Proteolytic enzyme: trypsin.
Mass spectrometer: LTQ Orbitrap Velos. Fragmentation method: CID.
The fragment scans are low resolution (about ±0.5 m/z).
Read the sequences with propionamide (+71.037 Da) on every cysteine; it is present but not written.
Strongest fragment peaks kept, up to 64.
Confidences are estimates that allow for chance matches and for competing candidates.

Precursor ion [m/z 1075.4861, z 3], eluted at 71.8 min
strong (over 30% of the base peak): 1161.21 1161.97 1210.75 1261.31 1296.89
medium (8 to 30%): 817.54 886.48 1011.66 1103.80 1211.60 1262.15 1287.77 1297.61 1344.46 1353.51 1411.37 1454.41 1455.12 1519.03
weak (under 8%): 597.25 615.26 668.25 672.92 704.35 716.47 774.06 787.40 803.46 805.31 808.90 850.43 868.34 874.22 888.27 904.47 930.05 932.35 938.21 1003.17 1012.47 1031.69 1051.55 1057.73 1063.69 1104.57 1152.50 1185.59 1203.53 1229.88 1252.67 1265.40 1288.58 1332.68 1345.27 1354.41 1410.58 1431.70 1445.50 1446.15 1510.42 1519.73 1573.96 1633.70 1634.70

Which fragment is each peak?
803.46 is y7, 932.35 is y8 +E, 1344.46 is y12, 1431.70 is y13 +S, 1633.70 is y15 +SD, 817.54 is y15++, 1011.66 is y18++ +FQI, 1103.80 is y20++ +AI, 1161.21 is y21++ +D, 1210.75 is y22++ +V, 1261.31 is y23++ +T, 1296.89 is y24++ +A, 1353.51 is y25++ +L, 1410.58 is y26++ +D, 1454.41 is y27++ +S, 1519.03 is y28++ +E, 704.35 is b7, 805.31 is b8 +T, 904.47 is b9 +V, 1203.53 is b12 +DAI, 1287.77 is y24-H2O++, 886.48 is b9-H2O, 1185.59 is b12-H2O, 1332.68 is b13-H2O, 1345.27 is y12 isotope, 1634.70 is y15 isotope

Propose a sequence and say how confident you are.
  STESDLATVDAIFQISDSPESVEEGEM(ox)HGK	99%

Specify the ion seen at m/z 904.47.
The ion b9 accounts for m/z 904.47: the first 9 residues (STESDLATV), charge 1+.

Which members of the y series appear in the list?
y7, y8, y12, y13, y15, y18, y20, y21, y22, y23, y24, y25, y26, y27 and y28.